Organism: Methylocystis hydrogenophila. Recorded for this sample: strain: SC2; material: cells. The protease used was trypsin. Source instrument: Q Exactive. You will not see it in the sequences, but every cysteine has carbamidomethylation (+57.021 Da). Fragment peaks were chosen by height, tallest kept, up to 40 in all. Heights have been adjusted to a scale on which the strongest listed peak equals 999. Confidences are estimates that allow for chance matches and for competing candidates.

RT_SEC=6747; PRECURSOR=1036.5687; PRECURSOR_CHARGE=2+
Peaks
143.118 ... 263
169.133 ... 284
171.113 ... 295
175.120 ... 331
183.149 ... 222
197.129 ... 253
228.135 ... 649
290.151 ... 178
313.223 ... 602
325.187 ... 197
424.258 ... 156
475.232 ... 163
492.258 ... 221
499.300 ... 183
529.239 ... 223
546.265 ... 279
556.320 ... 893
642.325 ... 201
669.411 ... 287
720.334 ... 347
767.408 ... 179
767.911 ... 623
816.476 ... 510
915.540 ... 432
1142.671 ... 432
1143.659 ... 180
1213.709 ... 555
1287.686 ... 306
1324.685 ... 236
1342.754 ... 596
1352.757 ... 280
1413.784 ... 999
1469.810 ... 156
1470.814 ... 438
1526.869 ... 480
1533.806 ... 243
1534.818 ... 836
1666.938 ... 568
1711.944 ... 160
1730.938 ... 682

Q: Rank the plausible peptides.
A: AAFANALAEANIVFIGPNIR
Assignment confidence: high, 99%
Alternative assignments: none close

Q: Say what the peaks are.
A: y13 (1413.784); y5 (556.320); int(NI) (228.135); y12 (1342.754); y11 (1213.709); y7 (816.476); y14 (1526.869); y10 (1142.671); y8 (915.540); y1 (175.120); int(IG) (171.113); y6 (669.411); b6 (546.265); int(IG-CO) (143.118); b6-NH3 (529.239); b7-NH3 (642.325); int(PNI) (325.187); y4 (499.300); b3 (290.151); b5 (475.232); y16 (1711.944)

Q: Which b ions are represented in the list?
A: b3, b5 and b6.

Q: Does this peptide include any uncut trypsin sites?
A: Missed sites: 0.